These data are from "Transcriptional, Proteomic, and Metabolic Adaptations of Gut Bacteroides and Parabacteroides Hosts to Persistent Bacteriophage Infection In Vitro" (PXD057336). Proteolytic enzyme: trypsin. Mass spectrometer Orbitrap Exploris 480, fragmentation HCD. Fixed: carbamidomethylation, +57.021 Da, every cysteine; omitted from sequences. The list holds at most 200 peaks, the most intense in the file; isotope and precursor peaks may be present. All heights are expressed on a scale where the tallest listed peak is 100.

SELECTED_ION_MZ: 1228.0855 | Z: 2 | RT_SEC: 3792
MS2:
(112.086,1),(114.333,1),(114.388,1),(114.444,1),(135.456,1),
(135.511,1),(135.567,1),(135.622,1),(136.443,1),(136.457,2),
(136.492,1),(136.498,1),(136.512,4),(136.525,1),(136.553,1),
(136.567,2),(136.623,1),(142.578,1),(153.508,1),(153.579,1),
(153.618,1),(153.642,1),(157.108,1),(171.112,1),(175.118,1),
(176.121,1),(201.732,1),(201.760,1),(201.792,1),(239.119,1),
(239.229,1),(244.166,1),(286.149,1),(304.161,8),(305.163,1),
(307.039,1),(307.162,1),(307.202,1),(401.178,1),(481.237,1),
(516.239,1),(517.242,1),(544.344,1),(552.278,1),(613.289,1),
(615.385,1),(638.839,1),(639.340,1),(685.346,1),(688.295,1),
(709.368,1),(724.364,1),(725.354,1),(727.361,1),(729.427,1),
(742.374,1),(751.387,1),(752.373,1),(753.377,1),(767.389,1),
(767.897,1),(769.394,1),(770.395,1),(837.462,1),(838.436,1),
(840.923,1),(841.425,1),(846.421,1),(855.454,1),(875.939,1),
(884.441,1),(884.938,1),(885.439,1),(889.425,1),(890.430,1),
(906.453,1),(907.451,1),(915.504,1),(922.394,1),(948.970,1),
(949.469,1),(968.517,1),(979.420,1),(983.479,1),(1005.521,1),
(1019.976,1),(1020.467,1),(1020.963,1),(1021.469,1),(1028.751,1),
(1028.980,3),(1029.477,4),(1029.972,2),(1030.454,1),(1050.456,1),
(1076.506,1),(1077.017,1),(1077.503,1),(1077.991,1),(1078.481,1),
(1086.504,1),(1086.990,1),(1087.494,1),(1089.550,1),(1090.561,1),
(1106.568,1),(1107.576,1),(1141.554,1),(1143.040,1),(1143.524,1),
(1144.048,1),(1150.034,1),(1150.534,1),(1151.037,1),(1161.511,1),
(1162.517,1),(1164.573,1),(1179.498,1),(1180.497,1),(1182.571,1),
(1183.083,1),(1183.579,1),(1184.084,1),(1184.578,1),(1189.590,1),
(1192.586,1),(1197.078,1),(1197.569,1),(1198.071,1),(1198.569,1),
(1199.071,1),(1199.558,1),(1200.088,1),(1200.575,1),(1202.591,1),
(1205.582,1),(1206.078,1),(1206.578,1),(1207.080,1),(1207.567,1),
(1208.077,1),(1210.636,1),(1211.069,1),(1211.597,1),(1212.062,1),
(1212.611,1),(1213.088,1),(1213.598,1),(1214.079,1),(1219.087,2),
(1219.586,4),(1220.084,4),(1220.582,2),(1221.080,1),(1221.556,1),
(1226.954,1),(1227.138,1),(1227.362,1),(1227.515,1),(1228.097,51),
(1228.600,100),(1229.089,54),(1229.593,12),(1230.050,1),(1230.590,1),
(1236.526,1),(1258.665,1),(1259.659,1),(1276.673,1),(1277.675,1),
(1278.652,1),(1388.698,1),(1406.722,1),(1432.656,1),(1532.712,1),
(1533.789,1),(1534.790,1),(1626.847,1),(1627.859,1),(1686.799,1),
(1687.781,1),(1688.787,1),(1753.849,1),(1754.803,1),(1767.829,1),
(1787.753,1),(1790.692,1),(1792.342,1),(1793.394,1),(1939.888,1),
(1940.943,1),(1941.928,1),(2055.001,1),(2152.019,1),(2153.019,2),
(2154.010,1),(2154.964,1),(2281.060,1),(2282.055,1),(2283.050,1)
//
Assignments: 175.118 (y1) | 304.161 (y2) | 516.239 (y4) | 769.394 (y6) | 906.453 (y7) | 1005.521 (y8) | 1106.568 (y9) | 1276.673 (y11) | 638.839 (y11(2+)) | 1533.789 (y14) | 767.389 (y14(2+)) | 840.923 (y15(2+)) | 884.441 (y16(2+)) | 948.970 (y17(2+)) | 1028.980 (y18(2+)) | 1086.504 (y19(2+)) | 1143.040 (y20(2+)) | 171.112 (b2) | 688.295 (b6) | 922.394 (b8) | 979.420 (b9) | 1050.456 (b10) | 1179.498 (b11) | 1236.526 (b12) | 1686.799 (b16) | 2152.019 (b20) | 1076.506 (b20(2+)) | 2281.060 (b21) | 157.108 (y1-H2O) | 286.149 (y2-H2O) | 401.178 (y3-H2O) | 751.387 (y6-H2O) | 752.373 (y6-NH3) | 889.425 (y7-NH3) | 1089.550 (y9-NH3) | 1258.665 (y11-H2O) | 1259.659 (y11-NH3) | 1388.698 (y12-NH3) | 875.939 (y16-NH3(2+)) | 1019.976 (y18-H2O(2+)) | 1020.467 (y18-NH3(2+)) | 2154.964 (y19-NH3) | 1077.991 (y19-NH3(2+)) | 1432.656 (b14-H2O) | 1219.087 (prec-H2O(2+)) | 1219.586 (prec-NH3(2+)) | 112.086 (imm(R-NH3)) | 176.121 (y1 isotope) | 305.163 (y2 isotope) | 517.242 (y4 isotope) | 639.340 (y11(2+) isotope) | 753.377 (y6-NH3 isotope) | 767.897 (y14(2+) isotope) | 770.395 (y6 isotope) | 841.425 (y15(2+) isotope) | 884.938 (y16(2+) isotope) | 885.439 (y16(2+) 2nd isotope) | 890.430 (y7-NH3 isotope) | 907.451 (y7 isotope) | 949.469 (y17(2+) isotope) | 1020.963 (y18-NH3(2+) isotope) | 1021.469 (y18-NH3(2+) 2nd isotope) | 1029.477 (y18(2+) isotope) | 1029.972 (y18(2+) 2nd isotope) | 1090.561 (y9-NH3 isotope) | 1107.576 (y9 isotope) | 1180.497 (b11 isotope) | 1220.084 (prec-NH3(2+) isotope) | 1220.582 (prec-NH3(2+) 2nd isotope) | 1221.080 (prec-NH3(2+) 3rd isotope) | 1277.675 (y11 isotope) | 1534.790 (y14 isotope) | 2153.019 (b20 isotope) | 2154.010 (b20 2nd isotope) | 2282.055 (b21 isotope) | 2283.050 (b21 2nd isotope)
Best candidate: VALDCESFGAEGITVHPRPDER
P(correct): 0.99
Calculated monoisotopic mass: 2454.1598 Da | Explained intensity: 16% | Backbone bonds with an ion: 18 of 21 | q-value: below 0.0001 | Protein: Pyridoxine 5'-phosphate synthase (pdxJ, A0A6N2XH73) | Residues: 53-74 | Protein's organism: Bacteroides intestinalis | Stretches of unproven order: V1-A2, P17-R18, P19-D20